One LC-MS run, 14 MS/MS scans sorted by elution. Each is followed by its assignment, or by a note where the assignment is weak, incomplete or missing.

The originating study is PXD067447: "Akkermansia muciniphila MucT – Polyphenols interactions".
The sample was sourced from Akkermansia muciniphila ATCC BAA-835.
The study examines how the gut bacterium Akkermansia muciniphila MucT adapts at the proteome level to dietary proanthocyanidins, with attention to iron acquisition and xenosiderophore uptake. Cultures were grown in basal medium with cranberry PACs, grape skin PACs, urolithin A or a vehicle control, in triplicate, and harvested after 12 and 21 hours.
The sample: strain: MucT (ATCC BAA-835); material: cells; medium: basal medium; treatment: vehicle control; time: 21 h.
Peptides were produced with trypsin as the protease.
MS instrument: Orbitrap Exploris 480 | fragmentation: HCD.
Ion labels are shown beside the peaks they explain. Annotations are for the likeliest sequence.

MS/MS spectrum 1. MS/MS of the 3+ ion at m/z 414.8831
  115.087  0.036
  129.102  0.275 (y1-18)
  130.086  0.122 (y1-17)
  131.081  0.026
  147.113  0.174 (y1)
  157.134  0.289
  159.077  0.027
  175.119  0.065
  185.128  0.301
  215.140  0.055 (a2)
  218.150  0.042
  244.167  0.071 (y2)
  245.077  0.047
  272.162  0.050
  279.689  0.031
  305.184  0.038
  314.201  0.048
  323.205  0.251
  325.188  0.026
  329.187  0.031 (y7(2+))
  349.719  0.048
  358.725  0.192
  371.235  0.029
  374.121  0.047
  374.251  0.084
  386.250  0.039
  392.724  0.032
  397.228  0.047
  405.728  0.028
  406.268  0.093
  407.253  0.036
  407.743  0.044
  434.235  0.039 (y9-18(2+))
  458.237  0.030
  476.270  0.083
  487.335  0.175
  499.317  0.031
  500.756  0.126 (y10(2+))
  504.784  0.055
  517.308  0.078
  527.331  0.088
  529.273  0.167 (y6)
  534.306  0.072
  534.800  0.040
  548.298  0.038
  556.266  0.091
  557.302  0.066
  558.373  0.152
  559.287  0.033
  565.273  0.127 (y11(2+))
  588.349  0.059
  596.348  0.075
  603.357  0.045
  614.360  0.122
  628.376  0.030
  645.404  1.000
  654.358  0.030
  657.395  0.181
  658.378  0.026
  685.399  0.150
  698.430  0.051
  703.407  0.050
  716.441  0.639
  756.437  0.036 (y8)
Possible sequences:
  LEDEVKGGGNPK (prob. 0.99)
Another precursor seems to contribute: IASAIARK (2+), giving 185.128 -> b2 | 272.162 -> b3 | 374.251 -> y3 | 487.335 -> y4 | 558.373 -> y5 | 645.404 -> y6 | 716.441 -> y7

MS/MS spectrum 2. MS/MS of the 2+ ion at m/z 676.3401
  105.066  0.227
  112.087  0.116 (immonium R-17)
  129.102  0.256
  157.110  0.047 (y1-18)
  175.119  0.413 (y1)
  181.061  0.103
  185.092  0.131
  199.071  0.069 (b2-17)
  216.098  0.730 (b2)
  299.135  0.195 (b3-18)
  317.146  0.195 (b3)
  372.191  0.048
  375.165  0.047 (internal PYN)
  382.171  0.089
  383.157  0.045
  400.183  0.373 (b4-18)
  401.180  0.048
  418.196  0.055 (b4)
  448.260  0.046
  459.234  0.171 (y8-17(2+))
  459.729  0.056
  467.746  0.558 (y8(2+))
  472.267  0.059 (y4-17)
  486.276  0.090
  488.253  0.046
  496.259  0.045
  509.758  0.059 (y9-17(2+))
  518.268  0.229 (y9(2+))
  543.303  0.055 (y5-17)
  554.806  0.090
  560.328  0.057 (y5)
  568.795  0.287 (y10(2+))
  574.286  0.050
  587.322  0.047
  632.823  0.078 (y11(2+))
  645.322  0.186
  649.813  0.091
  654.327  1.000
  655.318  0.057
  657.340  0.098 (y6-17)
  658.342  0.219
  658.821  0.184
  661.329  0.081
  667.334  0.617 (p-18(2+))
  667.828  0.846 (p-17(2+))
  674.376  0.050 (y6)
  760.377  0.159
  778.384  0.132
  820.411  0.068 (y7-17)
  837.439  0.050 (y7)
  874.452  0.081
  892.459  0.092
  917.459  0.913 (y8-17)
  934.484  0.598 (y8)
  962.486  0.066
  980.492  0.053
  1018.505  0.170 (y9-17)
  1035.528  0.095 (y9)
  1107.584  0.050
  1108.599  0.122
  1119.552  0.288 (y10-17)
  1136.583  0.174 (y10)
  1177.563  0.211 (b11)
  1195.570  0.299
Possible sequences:
  SQTTPYNATGRR (prob. 0.99)

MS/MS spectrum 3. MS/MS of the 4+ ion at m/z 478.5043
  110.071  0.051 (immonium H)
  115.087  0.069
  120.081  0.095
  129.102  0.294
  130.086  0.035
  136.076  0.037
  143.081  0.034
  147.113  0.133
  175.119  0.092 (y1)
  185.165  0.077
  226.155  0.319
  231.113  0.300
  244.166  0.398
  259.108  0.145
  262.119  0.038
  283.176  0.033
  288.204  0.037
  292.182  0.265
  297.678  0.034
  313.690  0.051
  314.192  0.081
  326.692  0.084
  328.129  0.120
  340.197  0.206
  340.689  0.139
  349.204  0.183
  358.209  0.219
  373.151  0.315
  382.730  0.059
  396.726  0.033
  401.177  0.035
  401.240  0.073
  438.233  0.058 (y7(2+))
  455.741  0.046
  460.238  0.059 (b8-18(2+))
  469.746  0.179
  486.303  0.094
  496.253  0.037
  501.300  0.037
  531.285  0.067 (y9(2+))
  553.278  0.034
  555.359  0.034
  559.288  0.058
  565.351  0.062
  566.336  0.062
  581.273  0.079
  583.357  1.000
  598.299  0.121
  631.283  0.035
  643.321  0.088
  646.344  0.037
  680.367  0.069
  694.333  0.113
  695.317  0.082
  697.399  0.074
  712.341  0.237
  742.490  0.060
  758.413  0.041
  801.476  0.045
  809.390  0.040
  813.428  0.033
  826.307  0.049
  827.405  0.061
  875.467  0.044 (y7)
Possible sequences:
  LHQQETLSVTEEKNVR (prob. 0.50)
  none of these (prob. 0.50)

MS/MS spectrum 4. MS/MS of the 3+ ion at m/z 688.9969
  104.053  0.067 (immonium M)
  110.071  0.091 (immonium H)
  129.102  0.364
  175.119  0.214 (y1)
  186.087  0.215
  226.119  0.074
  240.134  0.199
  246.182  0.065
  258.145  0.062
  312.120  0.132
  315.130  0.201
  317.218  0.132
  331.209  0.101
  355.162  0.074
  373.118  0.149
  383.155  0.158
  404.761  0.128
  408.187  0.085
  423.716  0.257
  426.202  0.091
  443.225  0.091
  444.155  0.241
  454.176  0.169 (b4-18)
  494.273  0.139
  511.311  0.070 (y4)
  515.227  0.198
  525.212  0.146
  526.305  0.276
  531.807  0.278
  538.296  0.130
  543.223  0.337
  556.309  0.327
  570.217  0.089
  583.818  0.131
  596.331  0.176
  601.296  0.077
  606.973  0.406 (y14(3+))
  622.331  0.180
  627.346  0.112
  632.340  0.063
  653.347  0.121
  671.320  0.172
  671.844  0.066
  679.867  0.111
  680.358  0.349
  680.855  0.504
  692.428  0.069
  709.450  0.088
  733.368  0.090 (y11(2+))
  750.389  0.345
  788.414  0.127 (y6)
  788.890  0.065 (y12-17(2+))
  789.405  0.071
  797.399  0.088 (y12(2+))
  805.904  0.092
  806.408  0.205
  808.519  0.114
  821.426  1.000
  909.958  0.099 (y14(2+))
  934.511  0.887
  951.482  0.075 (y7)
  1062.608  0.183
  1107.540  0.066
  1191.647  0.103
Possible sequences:
  MDPQQKEAWYNYHKAR (prob. 0.90)

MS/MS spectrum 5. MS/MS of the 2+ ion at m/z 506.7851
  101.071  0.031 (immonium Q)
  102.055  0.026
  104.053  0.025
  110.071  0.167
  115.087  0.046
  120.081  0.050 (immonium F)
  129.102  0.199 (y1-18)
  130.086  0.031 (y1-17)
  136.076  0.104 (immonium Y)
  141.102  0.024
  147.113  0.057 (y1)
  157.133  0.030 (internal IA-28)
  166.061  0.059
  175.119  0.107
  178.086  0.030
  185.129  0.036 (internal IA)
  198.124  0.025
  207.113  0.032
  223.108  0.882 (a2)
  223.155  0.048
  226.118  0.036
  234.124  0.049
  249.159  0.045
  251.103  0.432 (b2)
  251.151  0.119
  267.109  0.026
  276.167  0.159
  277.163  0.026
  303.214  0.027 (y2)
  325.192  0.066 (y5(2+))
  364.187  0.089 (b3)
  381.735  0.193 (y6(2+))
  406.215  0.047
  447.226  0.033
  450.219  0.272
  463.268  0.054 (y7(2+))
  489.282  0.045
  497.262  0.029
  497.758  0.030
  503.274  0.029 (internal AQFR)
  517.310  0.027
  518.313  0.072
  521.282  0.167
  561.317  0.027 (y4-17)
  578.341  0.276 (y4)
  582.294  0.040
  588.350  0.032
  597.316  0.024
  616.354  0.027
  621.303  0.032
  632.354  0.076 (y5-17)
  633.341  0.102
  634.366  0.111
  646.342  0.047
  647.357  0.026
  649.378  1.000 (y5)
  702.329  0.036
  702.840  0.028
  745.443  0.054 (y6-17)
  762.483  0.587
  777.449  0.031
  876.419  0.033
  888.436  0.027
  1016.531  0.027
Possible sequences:
  SYIAQFRK (prob. 0.99)

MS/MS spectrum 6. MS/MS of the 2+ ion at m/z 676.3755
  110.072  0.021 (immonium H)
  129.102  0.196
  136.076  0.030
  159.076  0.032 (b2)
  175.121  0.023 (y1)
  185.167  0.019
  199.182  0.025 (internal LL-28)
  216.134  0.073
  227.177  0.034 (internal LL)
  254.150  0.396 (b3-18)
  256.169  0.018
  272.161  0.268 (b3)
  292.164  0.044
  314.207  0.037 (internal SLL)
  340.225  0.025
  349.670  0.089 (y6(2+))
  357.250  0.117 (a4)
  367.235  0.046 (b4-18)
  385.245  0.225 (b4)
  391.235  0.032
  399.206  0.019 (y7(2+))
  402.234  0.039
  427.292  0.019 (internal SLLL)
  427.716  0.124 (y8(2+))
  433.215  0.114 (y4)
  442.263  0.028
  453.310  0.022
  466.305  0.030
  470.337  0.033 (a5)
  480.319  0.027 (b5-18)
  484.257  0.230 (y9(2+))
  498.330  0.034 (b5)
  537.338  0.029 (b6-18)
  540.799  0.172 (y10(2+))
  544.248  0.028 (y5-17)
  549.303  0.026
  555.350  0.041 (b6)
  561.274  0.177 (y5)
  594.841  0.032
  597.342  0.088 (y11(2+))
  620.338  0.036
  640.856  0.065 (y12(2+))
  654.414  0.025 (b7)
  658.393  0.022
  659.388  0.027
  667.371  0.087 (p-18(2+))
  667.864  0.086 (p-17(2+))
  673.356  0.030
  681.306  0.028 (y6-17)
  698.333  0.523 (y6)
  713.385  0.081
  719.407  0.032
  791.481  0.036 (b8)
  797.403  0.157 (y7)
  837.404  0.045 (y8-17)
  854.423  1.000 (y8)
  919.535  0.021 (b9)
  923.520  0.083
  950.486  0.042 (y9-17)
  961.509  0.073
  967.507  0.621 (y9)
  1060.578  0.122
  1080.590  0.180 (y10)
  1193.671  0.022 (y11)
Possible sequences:
  ASLLLGVHQGNSR (prob. 0.99)

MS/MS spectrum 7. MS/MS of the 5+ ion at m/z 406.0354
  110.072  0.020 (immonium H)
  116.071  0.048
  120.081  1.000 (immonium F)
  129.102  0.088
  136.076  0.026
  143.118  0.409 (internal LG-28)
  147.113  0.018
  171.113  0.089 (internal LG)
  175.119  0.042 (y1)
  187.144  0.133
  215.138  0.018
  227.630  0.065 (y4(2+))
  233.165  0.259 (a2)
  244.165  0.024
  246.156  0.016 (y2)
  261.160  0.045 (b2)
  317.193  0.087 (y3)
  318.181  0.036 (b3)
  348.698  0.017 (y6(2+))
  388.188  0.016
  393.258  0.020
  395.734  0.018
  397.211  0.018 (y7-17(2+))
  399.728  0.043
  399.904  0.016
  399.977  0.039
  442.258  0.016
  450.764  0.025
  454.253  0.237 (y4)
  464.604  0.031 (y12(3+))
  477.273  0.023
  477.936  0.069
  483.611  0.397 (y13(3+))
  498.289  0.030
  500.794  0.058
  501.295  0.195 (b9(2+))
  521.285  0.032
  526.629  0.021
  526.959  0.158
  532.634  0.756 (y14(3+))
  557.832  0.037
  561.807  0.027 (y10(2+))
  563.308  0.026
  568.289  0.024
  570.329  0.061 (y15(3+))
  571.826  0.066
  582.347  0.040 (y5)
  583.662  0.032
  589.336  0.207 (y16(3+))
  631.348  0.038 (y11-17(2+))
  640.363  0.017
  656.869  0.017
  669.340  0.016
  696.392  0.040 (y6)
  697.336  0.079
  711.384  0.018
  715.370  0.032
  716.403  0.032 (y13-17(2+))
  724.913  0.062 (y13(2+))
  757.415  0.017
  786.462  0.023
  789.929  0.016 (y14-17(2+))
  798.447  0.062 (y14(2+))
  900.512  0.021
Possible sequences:
  FLGLFGIRPSKNNKHAAR (prob. 0.99)

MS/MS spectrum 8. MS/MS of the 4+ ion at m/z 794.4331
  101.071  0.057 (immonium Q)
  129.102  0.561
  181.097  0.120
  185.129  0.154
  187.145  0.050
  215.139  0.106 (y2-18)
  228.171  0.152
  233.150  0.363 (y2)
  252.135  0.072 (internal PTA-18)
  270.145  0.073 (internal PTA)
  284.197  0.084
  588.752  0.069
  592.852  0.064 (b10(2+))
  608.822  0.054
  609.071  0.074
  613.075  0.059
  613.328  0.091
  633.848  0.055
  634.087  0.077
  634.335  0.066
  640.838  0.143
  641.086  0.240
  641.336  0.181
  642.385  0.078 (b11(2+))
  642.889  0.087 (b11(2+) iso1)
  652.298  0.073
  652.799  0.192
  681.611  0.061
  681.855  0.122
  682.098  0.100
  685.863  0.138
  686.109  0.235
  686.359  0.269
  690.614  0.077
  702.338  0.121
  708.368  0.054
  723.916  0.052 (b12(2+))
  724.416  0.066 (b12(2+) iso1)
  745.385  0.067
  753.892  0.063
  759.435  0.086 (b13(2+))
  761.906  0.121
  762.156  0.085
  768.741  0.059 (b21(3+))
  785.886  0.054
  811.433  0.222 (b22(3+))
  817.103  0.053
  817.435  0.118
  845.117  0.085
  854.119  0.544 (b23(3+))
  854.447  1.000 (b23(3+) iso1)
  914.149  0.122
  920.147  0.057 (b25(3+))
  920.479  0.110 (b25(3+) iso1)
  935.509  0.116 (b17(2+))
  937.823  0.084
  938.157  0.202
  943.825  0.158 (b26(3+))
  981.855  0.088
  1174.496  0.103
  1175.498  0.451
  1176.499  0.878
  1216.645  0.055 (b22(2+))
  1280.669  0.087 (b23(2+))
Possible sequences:
  LGRQQMTKLKVYAGASHPHEAQQPTAITL (prob. 0.90)

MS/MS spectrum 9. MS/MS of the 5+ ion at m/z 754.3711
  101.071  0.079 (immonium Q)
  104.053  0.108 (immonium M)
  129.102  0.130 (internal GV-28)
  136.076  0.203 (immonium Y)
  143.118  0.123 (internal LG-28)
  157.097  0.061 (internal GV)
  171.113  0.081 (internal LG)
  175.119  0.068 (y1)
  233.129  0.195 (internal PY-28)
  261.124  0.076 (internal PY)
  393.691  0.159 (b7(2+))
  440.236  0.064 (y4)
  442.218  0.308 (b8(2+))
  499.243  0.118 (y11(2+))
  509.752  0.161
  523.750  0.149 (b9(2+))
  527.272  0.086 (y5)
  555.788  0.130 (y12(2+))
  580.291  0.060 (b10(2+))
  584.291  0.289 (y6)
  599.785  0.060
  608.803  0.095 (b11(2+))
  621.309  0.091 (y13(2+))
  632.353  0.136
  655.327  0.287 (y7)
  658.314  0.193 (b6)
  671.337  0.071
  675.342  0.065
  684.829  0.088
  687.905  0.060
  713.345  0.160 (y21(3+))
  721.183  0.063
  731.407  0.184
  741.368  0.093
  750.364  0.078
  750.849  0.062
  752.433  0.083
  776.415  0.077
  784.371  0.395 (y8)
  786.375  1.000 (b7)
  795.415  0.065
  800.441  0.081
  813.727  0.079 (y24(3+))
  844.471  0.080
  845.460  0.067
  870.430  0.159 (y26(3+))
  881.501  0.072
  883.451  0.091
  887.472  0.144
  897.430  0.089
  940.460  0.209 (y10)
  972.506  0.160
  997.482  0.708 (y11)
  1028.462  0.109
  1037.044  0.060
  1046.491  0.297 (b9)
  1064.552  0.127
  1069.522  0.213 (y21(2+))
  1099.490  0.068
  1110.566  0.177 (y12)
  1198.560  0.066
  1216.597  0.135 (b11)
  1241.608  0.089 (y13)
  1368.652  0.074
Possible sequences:
  SLRADDQPYLGIVSDPRWDGEGVMIGGVEAGSGAHR (prob. 0.99)

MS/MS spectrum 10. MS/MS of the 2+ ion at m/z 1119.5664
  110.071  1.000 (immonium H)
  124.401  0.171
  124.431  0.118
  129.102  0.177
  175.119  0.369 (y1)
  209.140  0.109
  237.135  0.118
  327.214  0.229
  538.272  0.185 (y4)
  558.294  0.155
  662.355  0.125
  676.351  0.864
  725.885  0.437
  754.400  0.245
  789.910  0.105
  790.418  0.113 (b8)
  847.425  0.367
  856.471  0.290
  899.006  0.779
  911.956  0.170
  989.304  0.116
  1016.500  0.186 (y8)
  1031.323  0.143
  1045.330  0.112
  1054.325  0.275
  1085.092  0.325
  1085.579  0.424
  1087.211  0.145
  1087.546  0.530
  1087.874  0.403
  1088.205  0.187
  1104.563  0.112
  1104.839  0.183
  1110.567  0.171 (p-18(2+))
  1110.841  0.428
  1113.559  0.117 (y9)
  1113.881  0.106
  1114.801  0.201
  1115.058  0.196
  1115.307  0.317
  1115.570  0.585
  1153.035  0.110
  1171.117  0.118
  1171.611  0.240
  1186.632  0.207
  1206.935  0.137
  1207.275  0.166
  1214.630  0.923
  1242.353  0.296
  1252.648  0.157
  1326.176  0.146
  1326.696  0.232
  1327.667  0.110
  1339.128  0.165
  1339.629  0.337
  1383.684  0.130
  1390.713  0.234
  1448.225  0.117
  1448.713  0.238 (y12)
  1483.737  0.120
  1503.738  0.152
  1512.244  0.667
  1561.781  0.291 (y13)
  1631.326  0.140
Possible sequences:
  AQGYVTGLFTSPHLVEFSER (prob. 0.90)

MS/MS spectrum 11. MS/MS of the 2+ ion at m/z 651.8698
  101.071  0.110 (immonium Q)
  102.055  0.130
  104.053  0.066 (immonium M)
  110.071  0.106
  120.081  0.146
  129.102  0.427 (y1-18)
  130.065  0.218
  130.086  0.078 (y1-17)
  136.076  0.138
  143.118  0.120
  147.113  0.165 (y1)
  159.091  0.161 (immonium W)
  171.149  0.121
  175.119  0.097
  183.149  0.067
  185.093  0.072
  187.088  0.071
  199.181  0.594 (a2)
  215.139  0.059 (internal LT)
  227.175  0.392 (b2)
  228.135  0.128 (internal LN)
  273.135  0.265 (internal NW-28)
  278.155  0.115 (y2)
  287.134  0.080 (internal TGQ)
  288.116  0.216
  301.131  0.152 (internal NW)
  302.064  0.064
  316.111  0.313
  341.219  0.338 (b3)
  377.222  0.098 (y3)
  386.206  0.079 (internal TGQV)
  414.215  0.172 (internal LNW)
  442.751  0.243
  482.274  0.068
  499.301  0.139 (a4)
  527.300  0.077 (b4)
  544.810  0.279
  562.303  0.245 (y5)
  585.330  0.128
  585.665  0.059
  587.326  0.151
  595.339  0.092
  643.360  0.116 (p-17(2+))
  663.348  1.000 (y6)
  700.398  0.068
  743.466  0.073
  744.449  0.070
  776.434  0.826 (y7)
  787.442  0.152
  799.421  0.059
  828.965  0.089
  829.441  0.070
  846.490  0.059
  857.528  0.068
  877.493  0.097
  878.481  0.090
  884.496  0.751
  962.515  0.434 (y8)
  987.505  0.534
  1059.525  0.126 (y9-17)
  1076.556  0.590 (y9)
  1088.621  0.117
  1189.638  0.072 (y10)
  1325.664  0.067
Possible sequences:
  LLNWLTGQVMK (prob. 0.99)

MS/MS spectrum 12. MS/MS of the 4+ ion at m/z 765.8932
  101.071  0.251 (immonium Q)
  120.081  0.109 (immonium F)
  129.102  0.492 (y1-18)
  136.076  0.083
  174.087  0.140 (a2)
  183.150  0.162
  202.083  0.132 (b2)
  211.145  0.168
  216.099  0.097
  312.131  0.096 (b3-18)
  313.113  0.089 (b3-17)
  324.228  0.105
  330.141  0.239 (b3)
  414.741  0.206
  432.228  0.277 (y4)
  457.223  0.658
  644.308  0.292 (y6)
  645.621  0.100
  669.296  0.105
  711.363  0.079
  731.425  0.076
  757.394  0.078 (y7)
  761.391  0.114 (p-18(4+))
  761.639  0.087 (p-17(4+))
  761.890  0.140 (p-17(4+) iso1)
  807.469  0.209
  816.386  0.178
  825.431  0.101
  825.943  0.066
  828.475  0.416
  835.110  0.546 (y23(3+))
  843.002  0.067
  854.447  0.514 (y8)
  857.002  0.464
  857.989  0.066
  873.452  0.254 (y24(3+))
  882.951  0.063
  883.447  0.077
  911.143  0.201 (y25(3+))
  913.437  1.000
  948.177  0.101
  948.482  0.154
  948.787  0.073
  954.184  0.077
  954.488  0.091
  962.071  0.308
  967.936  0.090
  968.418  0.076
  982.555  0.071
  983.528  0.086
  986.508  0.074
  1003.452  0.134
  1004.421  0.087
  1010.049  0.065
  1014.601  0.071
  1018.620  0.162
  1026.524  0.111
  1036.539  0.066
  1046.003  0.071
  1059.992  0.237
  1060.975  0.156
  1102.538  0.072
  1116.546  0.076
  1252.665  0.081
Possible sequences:
  NSQIDPAGMKEFMKGISMLKPIPDGPMK (prob. 0.90)
Another precursor seems to contribute: KIVGLEGFGIKITEQVPLIIPPNEQNSK (4+), giving 816.386 -> y7 | 913.437 -> y8 | 1014.601 -> b10 | 1026.524 -> y9

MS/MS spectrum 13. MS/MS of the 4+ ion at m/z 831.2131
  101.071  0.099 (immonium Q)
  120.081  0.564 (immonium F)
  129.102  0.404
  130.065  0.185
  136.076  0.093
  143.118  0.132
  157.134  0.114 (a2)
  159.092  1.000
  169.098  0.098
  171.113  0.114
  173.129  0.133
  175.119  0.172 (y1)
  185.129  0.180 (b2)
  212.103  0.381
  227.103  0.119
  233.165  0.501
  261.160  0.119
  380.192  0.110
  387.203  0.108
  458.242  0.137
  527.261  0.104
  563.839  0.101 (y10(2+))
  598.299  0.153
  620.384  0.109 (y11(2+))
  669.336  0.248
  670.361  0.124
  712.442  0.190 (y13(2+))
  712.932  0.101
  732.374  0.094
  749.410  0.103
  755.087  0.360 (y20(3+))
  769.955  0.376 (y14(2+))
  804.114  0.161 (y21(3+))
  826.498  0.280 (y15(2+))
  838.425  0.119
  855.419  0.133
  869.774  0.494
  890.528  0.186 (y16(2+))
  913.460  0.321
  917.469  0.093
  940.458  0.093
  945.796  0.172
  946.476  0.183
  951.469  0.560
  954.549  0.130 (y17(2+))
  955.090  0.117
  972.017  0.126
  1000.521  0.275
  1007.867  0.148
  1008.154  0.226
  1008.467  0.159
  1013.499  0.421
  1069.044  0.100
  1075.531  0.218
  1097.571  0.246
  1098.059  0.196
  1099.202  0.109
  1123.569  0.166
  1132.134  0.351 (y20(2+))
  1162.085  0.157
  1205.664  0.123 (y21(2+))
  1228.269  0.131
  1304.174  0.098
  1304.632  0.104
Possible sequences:
  LALAETALEFPEEQQLDAILPTKAVGELRR (prob. 0.90)

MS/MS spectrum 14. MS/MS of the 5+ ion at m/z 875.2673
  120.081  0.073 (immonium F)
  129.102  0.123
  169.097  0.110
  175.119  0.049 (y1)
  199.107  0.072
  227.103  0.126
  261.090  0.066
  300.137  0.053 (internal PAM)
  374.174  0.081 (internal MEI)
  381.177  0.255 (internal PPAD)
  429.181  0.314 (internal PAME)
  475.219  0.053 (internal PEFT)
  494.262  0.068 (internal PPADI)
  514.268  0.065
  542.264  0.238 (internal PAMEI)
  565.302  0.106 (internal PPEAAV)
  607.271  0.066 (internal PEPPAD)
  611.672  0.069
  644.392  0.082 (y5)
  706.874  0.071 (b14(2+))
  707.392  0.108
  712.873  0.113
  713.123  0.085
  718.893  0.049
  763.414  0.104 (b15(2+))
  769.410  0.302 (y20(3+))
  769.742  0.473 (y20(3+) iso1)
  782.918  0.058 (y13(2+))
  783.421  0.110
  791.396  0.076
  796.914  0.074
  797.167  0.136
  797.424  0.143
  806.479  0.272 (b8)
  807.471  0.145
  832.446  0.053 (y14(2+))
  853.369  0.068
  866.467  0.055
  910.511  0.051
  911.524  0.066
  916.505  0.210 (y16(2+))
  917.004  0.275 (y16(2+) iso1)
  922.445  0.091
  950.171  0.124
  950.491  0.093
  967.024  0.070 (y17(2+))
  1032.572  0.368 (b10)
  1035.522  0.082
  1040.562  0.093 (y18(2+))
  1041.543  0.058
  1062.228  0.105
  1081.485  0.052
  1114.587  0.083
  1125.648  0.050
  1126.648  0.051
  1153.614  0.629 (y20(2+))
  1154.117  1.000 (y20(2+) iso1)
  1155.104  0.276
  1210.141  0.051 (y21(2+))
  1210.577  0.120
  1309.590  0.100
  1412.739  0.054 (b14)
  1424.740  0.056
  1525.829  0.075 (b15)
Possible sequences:
  KLPPEAAVPEPPADIPAMEIPEFTPAVHAGLWENLPKPFR (prob. 0.90)